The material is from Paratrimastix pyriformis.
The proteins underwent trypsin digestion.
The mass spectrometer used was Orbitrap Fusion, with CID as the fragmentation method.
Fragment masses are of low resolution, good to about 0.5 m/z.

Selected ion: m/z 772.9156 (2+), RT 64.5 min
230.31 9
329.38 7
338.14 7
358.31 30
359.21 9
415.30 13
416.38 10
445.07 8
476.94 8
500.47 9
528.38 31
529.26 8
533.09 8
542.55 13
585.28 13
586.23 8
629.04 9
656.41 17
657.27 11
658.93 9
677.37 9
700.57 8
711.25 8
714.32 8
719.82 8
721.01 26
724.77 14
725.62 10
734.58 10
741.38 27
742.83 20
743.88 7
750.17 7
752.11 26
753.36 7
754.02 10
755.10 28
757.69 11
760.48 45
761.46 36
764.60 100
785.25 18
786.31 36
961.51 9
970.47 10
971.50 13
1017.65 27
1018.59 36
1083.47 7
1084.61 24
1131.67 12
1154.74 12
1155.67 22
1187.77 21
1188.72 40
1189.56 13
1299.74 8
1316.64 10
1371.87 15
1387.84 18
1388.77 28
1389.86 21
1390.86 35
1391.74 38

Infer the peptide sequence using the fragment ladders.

Precursor neutral mass is 1543.817 Da (m/z 772.9156, charge state 2+).

In the y series, reading runs from the C-terminus and begins at water plus a proton (19.018):
y 760.48: +741.46 = a gap (residues unknown)
y 1017.65: +257.17 = tentatively A + W, or C(+57.02) + P, or E + Q, or R + T, order unknown
y 1187.77: +170.12 = tentatively A + V, or G + L/I, order unknown
Interval from the last y ion to the full peptide (MH+): 357.05 = Q with the terminal +229.16

Reading the b ions from the N-terminus, with a proton (1.007) as the start:
b1 358.31: +357.30 = Q with the terminal +229.16
b2 415.30: +56.99 = G
b3 528.38: +113.08 = L/I
b4 585.28: +56.90 = G
b5 656.41: +71.13 = A
b 970.47: +314.06 = tentatively Q + W, order unknown
b 1083.47: +113.00 = L/I
b 1154.74: +71.27 = A
Last b ion to whole peptide (MH+, less water): 372.07 = a mass that would fit W + W

Joining the ladders at b 656.41 and y 760.48: 128.94 = E
Joining the ladders at b 970.47 and y 760.48: 185.12 = tentatively A + N, or G + Q, order unknown

Sequence with mass gaps: (+229.16)-QGLGAE<185.12>LA<372.07>. Any L could be I.

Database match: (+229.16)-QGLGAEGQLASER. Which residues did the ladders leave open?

Gap 185.12 -> GQ (185.080)
Gap 372.07 -> SER (372.176)
Its calculated mass is 1543.816 Da, and the precursor gives 1543.817.

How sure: near certain, 99%
Fragment assignments:
- 358.31: b1
- 359.21: b1 13C
- 415.30: b2
- 500.47: a3
- 528.38: b3
- 529.26: b3 13C
- 585.28: b4
- 656.41: b5
- 760.48: y7
- 970.47: b8
- 1017.65: y10
- 1083.47: b9
- 1154.74: b10
- 1187.77: y12